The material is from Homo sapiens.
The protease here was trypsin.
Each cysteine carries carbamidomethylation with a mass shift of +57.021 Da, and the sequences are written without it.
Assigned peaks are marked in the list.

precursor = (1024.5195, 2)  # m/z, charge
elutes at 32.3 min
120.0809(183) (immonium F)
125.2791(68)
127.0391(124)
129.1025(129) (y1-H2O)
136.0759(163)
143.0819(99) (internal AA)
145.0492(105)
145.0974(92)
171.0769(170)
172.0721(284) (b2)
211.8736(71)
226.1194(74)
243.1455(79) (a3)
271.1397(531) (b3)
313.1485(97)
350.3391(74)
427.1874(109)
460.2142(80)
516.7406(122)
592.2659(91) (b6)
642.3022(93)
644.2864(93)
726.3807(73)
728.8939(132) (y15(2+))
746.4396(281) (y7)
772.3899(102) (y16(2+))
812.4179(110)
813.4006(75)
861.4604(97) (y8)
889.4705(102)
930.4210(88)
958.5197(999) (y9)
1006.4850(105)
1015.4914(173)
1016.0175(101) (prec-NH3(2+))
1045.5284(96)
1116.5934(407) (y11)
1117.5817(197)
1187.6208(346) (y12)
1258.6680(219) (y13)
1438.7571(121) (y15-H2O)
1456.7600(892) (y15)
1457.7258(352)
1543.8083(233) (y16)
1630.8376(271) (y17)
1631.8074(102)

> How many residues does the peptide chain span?
The peptide has 21 residues.

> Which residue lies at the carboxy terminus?
Lysine, symbol K.

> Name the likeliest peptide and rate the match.
1. GNVFSSPTAAGTPN[Deamidated]KETAGLK, probability 0.98